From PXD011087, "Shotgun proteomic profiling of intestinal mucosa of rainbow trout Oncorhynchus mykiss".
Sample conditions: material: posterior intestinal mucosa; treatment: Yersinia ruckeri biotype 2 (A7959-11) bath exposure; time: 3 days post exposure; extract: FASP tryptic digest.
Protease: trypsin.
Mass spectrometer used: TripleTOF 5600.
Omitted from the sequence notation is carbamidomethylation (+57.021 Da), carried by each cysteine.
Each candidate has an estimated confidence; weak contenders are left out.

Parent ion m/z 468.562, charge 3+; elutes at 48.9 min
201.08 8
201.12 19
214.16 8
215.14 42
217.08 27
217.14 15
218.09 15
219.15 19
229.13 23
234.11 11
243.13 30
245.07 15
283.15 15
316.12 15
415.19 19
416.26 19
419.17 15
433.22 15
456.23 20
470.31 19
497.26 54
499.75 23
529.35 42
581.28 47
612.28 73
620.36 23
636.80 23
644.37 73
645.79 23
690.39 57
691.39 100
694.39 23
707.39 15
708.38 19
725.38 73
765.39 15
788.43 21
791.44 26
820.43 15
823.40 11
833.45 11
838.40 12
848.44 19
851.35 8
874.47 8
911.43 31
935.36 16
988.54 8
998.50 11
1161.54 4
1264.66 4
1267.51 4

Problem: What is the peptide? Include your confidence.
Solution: IEYSWLDGQHR (prob. 0.99)

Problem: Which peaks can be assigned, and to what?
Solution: 497.26 is y4 | 612.28 is y5 | 725.38 is y6 | 456.23 is y7^2 | 1161.54 is y9 | 581.28 is y9^2 | 645.79 is y10^2 | 243.13 is b2 | 636.80 is y10-H2O^2 | 215.14 is a2